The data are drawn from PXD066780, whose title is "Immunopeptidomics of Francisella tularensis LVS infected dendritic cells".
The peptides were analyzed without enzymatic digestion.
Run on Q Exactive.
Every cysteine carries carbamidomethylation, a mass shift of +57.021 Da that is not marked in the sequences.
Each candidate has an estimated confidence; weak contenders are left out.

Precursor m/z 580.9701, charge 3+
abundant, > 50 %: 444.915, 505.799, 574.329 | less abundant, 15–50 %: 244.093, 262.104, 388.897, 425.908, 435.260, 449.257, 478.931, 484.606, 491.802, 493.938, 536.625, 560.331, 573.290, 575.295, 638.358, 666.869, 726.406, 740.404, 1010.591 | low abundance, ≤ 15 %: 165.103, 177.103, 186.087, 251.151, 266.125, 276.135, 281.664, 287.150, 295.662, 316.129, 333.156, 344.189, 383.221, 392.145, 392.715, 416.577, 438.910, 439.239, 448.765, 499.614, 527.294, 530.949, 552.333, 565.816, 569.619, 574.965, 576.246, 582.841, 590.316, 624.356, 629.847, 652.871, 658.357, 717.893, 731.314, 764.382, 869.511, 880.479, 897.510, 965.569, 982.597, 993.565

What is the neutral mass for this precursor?
The m/z less the proton mass (1.00728), all multiplied by 3, is 1739.888 Da.

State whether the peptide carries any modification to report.
No reportable modification.

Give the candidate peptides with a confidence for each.
RRYNPPIIHQGFQD [near certain, 99%]

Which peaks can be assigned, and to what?
m/z 186.087: internal QG
m/z 244.093: y2-H2O
m/z 251.151: internal IH
m/z 262.104: y2
m/z 266.125: internal HQ
m/z 276.135: internal FQ
m/z 287.150: b4-NH3++
m/z 295.662: b4++
m/z 333.156: internal QGF
m/z 344.189: b5++
m/z 392.145: y3-NH3
m/z 392.715: b6++
m/z 449.257: b7++
m/z 505.799: b8++
m/z 565.816: b9-NH3++
m/z 573.290: b4-NH3
m/z 574.329: b9++
m/z 574.965: precursor-H2O+++
m/z 575.295: precursor-NH3+++
m/z 576.246: y5-H2O
m/z 590.316: b4
m/z 629.847: b10-NH3++
m/z 638.358: b10++
m/z 658.357: b11-NH3++
m/z 666.869: b11++
m/z 731.314: y6
m/z 740.404: b12++
m/z 869.511: a7
m/z 880.479: b7-NH3
m/z 897.510: b7
m/z 982.597: a8
m/z 993.565: b8-NH3
m/z 1010.591: b8

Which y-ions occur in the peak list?
y2 and y6.

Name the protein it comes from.
C-C motif chemokine 6 (Ccl6, P27784, Mus musculus), residues 32 to 45.

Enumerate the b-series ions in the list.
b4, b5, b6, b7, b8, b9, b10, b11 and b12.

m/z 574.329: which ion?
m/z 574.329: b9++, the first 9 residues (RRYNPPIIH), charge 2+.